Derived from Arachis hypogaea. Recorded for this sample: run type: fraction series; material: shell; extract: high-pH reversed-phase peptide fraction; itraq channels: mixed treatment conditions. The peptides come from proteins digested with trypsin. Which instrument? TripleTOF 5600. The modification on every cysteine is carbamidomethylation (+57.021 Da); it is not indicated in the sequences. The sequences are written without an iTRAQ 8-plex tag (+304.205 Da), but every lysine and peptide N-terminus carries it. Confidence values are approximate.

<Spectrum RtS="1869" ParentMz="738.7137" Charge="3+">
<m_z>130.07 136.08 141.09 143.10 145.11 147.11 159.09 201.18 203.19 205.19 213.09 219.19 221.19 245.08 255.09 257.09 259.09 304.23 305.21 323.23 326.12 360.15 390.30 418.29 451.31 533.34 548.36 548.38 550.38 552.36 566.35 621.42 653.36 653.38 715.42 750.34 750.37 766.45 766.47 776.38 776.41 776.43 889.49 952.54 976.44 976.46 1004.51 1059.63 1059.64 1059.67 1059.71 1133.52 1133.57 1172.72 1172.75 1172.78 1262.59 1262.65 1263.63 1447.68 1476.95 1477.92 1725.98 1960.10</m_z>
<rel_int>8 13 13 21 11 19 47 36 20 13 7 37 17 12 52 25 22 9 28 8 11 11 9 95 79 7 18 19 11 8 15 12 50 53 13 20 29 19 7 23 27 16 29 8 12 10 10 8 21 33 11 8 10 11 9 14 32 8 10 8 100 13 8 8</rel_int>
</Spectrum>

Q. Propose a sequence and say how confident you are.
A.
- LNEDIN[Deamidated]EEWISDK [98%]

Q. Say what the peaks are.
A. 451.31 y1 +K, 566.35 y2 +D, 653.38 y3 +S, 766.47 y4 +I, 952.54 y5 +W, 418.29 b1 +L, 776.41 b4 +NED, 889.49 b5 +I, 1004.51 b6 +N[Deamidated], 1133.57 b7 +E, 1262.59 b8 +E, 390.30 a1, 159.09 immonium W, 305.21 whole tag

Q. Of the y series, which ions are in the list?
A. y1, y2, y3, y4 and y5.